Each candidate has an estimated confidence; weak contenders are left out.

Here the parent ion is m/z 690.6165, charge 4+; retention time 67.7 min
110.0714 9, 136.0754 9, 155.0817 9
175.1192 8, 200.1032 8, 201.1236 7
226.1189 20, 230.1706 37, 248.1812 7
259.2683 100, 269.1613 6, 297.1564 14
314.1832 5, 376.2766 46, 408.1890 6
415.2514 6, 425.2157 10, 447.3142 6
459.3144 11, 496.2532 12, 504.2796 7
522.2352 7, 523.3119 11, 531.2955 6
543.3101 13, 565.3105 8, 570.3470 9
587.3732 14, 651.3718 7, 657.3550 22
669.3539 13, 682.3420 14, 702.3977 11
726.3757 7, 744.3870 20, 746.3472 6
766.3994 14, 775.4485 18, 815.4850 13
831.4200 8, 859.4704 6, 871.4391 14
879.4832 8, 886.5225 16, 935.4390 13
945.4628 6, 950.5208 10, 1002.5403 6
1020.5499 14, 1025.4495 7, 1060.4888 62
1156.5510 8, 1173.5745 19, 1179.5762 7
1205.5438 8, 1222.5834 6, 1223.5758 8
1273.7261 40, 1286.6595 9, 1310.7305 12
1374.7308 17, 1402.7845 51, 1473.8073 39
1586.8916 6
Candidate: (tmt)-ANQNSSNDLLVPGAAQAIDQM(ox)K(tmt) (99%)
PTMs: a TMT 6/10/11-plex tag on the N-terminus, oxidation on M21 and a TMT 6/10/11-plex tag on K22; Chemical formula: C110[13C]8H197N31[15N]2O40S; Error: +1.6 ppm; Intensity explained: 54%; Bonds covered: 16 of 21; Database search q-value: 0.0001; Protein: Small, acid-soluble spore protein B (sspB, P04832); Location: 2-23; Organism: Bacillus subtilis
Peaks accounted for: {"internal GAA": 200.10, "internal PGA": 226.12, "intact tag": 230.17, "internal PGAA": 297.16, "y1": 376.28, "b2": 415.25, "internal PGAAQ": 425.22, "y2-CH4SO": 459.31, "internal PGAAQA": 496.25, "y2": 523.31, "b3": 543.31, "y3-CH4SO": 587.37, "y3": 651.37, "b4": 657.36, "y4-CH4SO": 702.40, "b5-H2O": 726.38, "b5": 744.39, "y4": 766.40, "y5-CH4SO": 815.49, "b6": 831.42, "y5": 879.48, "y6-CH4SO": 886.52, "b7": 945.46, "y6": 950.52, "b8": 1060.49, "b9-NH3": 1156.55, "b9": 1173.57, "b10": 1286.66, "y11-CH4SO": 1310.73, "y11": 1374.73, "y12": 1473.81, "y13": 1586.89}

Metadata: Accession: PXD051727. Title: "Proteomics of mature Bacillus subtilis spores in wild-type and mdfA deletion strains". The specimen is from Bacillus subtilis PY79. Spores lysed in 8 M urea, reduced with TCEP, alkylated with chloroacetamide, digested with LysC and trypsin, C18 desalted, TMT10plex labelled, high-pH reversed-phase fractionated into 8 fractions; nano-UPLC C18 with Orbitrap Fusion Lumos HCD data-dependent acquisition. Recorded for this sample: strain: PY79; material: mature spores; extract: high pH reversed-phase peptide fraction; fraction: 3. enzyme=trypsin.